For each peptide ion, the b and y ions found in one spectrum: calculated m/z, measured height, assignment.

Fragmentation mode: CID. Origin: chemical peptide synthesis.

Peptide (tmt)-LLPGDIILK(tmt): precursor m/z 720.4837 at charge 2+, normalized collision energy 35
343.254	509 <b1>
358.268	30 <y4++>
376.276	350 <y1>
415.781	50 <y5++>
456.338	789 <b2>
489.360	380 <y2>
492.818	90 <y7++>
549.360	50 <y8++>
602.444	140 <y3>
610.413	50 <b4>
715.528	410 <y4>
725.440	180 <b5>
830.555	120 <y5>
838.524	70 <b6>
887.576	50 <y6>
951.608	200 <b7>
984.629	999 <y7>
1064.692	210 <b8>
1097.713	210 <y8>

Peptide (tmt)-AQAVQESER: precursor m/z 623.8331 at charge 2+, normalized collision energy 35
175.119	20 <y1>
301.207	220 <b1>
304.162	70 <y2>
324.651	20 <y5++>
374.185	50 <y6++>
391.194	579 <y3>
429.266	370 <b2>
473.733	90 <y8++>
500.303	380 <b3>
520.236	140 <y4>
599.371	549 <b4>
648.295	100 <y5>
727.430	569 <b5>
747.363	210 <y6>
818.400	300 <y7>
856.473	999 <b6>
943.505	240 <b7>
946.459	490 <y8>
1072.547	579 <b8>

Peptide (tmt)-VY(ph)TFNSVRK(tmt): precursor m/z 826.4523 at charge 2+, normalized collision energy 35
329.239	320 <b1>
359.742	30 <y4++>
376.276	999 <y1>
416.764	20 <y5++>
490.298	20 <y6++>
532.377	430 <y2>
540.822	30 <y7++>
572.268	230 <b2>
631.445	300 <y3>
638.818	350 <b8++>
662.337	160 <y8++>
673.316	140 <b3>
718.477	519 <y4>
832.520	190 <y5>
934.427	519 <b5>
979.589	330 <y6>
1021.459	70 <b6>
1080.636	290 <y7>
1120.528	60 <b7>
1276.629	649 <b8>
1323.666	310 <y8>

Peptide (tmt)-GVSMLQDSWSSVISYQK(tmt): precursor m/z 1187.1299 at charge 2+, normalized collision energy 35
376.276	100 <y1>
386.260	70 <b2>
473.292	120 <b3>
504.334	120 <y2>
604.333	190 <b4>
667.398	140 <y3>
717.417	180 <b5>
754.430	470 <y4>
845.475	190 <b6>
867.514	300 <y5>
885.467	30 <y13++>
960.502	999 <b7>
966.582	120 <y6>
1047.534	190 <b8>
1053.614	170 <y7>
1140.646	280 <y8>
1233.614	100 <b9>
1320.646	130 <b10>
1326.725	130 <y9>
1407.678	70 <b11>
1413.758	819 <y10>
1506.746	170 <b12>
1528.785	230 <y11>
1619.830	330 <b13>
1656.843	140 <y12>
1706.862	70 <b14>
1769.927	110 <y13>
1869.925	50 <b15>
1900.968	40 <y14>
1988.000	50 <y15>
1997.984	80 <b16>

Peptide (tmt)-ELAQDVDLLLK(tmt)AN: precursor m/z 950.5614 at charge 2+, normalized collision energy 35
359.213	170 <b1>
472.297	160 <b2>
543.334	170 <b3>
561.356	120 <y3>
671.393	130 <b4>
674.440	150 <y4>
714.917	20 <y11++>
771.459	40 <y12++>
786.419	649 <b5>
787.524	360 <y5>
849.016	999 <b11++>
884.535	919 <b12++>
885.488	370 <b6>
900.608	360 <y6>
1000.515	460 <b7>
1015.635	110 <y7>
1113.599	150 <b8>
1114.703	350 <y8>
1226.683	190 <b9>
1229.730	90 <y9>
1339.767	120 <b10>
1357.789	70 <y10>
1428.826	80 <y11>
1541.910	50 <y12>

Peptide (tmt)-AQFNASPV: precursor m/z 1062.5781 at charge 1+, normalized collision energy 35
301.207	10 <b1>
429.266	160 <b2>
576.334	130 <b3>
690.377	280 <b4>
761.414	380 <b5>
762.378	999 <y7>
848.446	789 <b6>
945.499	30 <b7>

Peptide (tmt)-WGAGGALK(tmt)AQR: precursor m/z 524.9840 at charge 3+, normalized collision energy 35
175.119	180 <y1>
187.611	20 <y3++>
303.178	20 <y2>
366.240	50 <y4++>
374.215	70 <y3>
416.250	200 <b1>
422.782	40 <y5++>
458.301	30 <y6++>
473.271	80 <b2>
486.811	60 <y7++>
515.322	170 <y8++>
544.308	80 <b3>
550.841	110 <y9++>
579.351	649 <y10++>
600.369	719 <b8++>
601.330	410 <b4>
635.887	559 <b9++>
658.351	140 <b5>
699.917	999 <b10++>
729.388	240 <b6>
731.473	40 <y4>
842.472	50 <b7>
844.557	10 <y5>
972.615	10 <y7>
1029.637	20 <y8>
1157.695	20 <y10>

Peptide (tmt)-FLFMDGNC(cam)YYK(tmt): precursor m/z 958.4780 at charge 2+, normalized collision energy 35
376.276	150 <y1>
539.339	140 <y2>
637.391	310 <b3>
702.402	110 <y3>
768.432	140 <b4>
770.362	40 <y10++>
862.433	100 <y4>
883.459	839 <b5>
940.480	10 <b6>
976.476	60 <y5>
1033.497	999 <y6>
1054.523	90 <b7>
1148.524	280 <y7>
1214.554	80 <b8>
1279.565	280 <y8>
1377.617	80 <b9>
1426.633	280 <y9>
1539.717	190 <y10>
1540.680	210 <b10>

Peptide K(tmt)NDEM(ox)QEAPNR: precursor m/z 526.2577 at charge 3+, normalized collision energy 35
175.119	20 <y1>
289.162	20 <y2>
294.171	30 <b3++>
386.215	999 <y3>
431.198	539 <y7++>
432.210	609 <b5++>
457.252	759 <y4>
472.308	130 <b2>
496.239	450 <b6++>
553.233	110 <y9++>
560.761	609 <b7++>
586.294	370 <y5>
587.335	719 <b3>
596.279	919 <b8++>
644.806	30 <b9++>
701.827	90 <b10++>
714.353	270 <y6>
716.378	300 <b4>
861.388	110 <y7>
863.413	80 <b5>

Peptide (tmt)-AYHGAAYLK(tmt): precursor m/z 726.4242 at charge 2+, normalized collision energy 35
301.207	340 <b1>
329.679	10 <b4++>
365.198	20 <b5++>
376.276	519 <y1>
400.716	40 <b6++>
464.271	509 <b2>
482.248	40 <b7++>
489.360	390 <y2>
494.793	100 <y7++>
538.790	20 <b8++>
576.324	70 <y8++>
601.330	490 <b3>
652.423	450 <y3>
658.351	320 <b4>
729.388	80 <b5>
794.497	280 <y5>
800.425	300 <b6>
851.519	999 <y6>
963.489	260 <b7>
988.578	589 <y7>
1076.573	250 <b8>
1151.641	240 <y8>